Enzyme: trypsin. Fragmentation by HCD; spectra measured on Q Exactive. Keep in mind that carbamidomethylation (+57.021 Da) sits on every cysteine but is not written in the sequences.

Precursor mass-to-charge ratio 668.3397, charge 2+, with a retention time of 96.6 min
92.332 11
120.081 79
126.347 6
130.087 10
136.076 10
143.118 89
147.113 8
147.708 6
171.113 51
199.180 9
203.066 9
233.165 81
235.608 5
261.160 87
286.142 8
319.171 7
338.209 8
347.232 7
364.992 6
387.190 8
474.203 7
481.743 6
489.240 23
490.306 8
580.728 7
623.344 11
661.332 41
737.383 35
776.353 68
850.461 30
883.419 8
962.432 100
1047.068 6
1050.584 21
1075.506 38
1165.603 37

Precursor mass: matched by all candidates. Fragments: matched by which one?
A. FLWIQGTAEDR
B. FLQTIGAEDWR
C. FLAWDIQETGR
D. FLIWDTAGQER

Option D: FLIWDTAGQER. Matched b and y ions per candidate: 3 for A, 2 for B, 2 for C and 6 for D.

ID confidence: 99%
Interpreted peaks: 489.24 is y4, 661.33 is y6, 776.35 is y7, 962.43 is y8, 1075.51 is y9, 261.16 is b2, 233.17 is a2, 120.08 is imm(F)
Probably co-isolated: AVDSLLNFETVK [z=2] - 147.11 is y1, 171.11 is b2, 286.14 is b3, 623.34 is y5, 737.38 is y6, 850.46 is y7, 1050.58 is y9, 1165.60 is y10